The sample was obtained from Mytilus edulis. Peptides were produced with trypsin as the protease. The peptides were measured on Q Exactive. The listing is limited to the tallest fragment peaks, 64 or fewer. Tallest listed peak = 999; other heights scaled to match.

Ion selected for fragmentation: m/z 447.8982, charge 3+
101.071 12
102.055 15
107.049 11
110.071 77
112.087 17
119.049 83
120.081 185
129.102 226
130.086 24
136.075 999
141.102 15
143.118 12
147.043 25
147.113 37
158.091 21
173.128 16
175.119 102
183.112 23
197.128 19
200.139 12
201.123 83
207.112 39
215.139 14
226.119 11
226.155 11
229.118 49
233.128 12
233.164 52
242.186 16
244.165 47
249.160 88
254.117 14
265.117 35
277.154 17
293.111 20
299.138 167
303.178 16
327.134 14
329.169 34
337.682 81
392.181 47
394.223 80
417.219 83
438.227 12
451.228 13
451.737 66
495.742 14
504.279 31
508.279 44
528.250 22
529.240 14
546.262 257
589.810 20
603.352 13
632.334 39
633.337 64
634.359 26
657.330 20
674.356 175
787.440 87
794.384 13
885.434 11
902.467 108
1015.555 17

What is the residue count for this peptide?
Residues: 10.

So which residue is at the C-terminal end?
R (arginine).

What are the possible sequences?
* YYLDLKENQR - very high

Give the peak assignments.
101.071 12 Q immonium
102.055 15 E immonium
107.049 11 ?
110.071 77 ?
112.087 17 R-NH3 immonium
119.049 83 ?
120.081 185 ?
129.102 226 ?
130.086 24 ?
136.075 999 Y immonium
141.102 15 ?
143.118 12 ?
147.043 25 ?
147.113 37 ?
158.091 21 y1-NH3
173.128 16 ?
175.119 102 y1
183.112 23 ?
197.128 19 ?
200.139 12 ?
201.123 83 int. LD-CO
207.112 39 ?
215.139 14 ?
226.119 11 ?
226.155 11 ?
229.118 49 int. LD
233.128 12 ?
233.164 52 ?
242.186 16 int. LK
244.165 47 ?
249.160 88 int. YL-CO
254.117 14 ?
265.117 35 ?
277.154 17 int. YL
293.111 20 ?
299.138 167 a2
303.178 16 y2
327.134 14 b2
329.169 34 y5-NH3²⁺
337.682 81 y5²⁺
392.181 47 int. YLD
394.223 80 y6²⁺
417.219 83 y3
438.227 12 ?
451.228 13 ?
451.737 66 y7²⁺
495.742 14 ?
504.279 31 ?
508.279 44 y8²⁺
528.250 22 y4-H2O
529.240 14 y4-NH3
546.262 257 y4
589.810 20 y9²⁺
603.352 13 ?
632.334 39 ?
633.337 64 ?
634.359 26 ?
657.330 20 y5-NH3
674.356 175 y5
787.440 87 y6
794.384 13 ?
885.434 11 y7-NH3
902.467 108 y7
1015.555 17 y8

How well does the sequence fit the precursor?
Theory gives m/z 447.8981; the error is then +0.2 ppm.

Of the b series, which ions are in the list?
b2.

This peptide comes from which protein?
PURA (MEDL_16308, A0A8S3R1H8), residues 143 to 152 (other genes whose proteins hold it: 1).

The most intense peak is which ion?
m/z 136.075 corresponds to Y immonium, i.e. the immonium ion of tyrosine.